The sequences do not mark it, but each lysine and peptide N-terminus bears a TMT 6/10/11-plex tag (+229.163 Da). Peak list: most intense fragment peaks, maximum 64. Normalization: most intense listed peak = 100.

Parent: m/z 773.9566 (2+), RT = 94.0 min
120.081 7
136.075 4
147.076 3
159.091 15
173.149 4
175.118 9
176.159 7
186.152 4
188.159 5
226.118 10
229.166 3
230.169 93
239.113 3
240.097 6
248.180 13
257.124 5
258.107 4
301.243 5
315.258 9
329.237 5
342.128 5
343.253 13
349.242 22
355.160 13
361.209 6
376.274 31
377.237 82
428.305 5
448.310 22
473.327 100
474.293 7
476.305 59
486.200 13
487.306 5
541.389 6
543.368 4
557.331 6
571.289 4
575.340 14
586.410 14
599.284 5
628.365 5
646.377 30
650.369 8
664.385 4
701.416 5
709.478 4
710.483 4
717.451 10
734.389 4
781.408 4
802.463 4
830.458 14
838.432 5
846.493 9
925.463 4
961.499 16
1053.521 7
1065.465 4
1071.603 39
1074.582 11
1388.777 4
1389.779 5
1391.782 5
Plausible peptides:
  FVPQEMLPK (confidence 99%)
Mods: only the fixed ones
Chemical formula: C67[13C]8H121N13[15N]2O17S
Error: -0.5 ppm
Intensity explained: 69%
Bond coverage: 7 of 8
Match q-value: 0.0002
Stretches of unproven order: P3-Q4
Fragment assignments:
- 376.274: y1
- 473.327: y2
- 586.410: y3
- 717.451: y4
- 846.493: y5
- 1071.603: y7
- 377.237: b1
- 476.305: b2
- 701.416: b4
- 830.458: b5
- 961.499: b6
- 1074.582: b7
- 349.242: a1
- 448.310: a2
- 802.463: a5
- 226.118: int PQ
- 240.097: int QE-H2O
- 258.107: int QE
- 355.160: int PQE
- 486.200: int PQEM
- 599.284: int PQEML
- 120.081: F immonium
- 230.169: cleaved tag

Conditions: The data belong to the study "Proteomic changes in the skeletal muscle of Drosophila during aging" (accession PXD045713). Taxon: Drosophila melanogaster. Sample conditions: run type: fraction series; strain: w1118; material: thorax (skeletal muscle), male; mixed conditions: age 1 week and 8 weeks; fraction: 5. Protease: trypsin. Instrument: Orbitrap Fusion; fragmentation: HCD.